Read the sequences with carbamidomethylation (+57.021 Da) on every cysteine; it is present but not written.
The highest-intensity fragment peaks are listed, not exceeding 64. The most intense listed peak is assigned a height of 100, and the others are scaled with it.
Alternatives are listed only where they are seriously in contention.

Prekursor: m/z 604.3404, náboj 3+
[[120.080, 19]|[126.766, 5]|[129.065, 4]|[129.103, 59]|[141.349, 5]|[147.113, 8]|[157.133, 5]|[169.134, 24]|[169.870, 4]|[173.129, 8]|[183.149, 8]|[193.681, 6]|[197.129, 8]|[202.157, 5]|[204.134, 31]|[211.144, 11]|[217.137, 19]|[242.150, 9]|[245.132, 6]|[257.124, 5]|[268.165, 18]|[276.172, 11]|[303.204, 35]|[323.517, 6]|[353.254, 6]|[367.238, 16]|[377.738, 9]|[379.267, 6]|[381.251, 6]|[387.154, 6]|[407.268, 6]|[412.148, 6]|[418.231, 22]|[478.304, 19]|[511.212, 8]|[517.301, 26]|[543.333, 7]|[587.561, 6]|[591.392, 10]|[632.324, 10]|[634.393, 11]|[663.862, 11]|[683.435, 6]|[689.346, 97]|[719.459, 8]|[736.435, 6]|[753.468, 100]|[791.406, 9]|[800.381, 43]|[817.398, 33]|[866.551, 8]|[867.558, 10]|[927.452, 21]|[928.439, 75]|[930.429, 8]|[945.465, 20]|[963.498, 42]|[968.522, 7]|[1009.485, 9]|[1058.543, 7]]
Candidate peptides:
  FKPLPVAIQQGDVDVGK (confidence 99%)
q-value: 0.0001
From protein: Uncharacterized protein LOC113494126 isoform X1 (LOC113494126, A0A7E5VIJ3)
Observed mass: 1809.999 Da
Residues whose order the peaks leave open: F1-K2, P3-A7
Assignments: b7 (753.468), y7 (689.346), y9-NH3 (928.439), y1-H2O (129.103), y8-NH3 (800.381), y3 (303.204), y8 (817.398), y2 (204.134), y5 (517.301), PV-CO internal (169.134), y4 (418.231), y9-H2O (927.452), y9 (945.465), PLPVA internal (478.304), immonium F (120.080), PVA internal (268.165), PL internal (211.144), b2 (276.172), y6 (632.324), IQ internal (242.150), PV internal (197.129), PL-CO internal (183.149), y1 (147.113), b8 (866.551), y10 (1058.543), b7-NH3 (736.435), GDVD internal (387.154), PLPV internal (407.268), LPVA internal (381.251), QQ internal (257.124)

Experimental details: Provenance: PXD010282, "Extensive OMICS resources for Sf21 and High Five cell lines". Species listed for the study: Spodoptera frugiperda and Trichoplusia ni. Sample details: strain: High Five; material: cells; extract: tryptic peptides, high pH reversed-phase prefractionated; method: MaxQuant Andromeda peak list, HCD FTMS. Digested with trypsin. Fragments with a clear isotope pattern were recalculated as singly charged ions.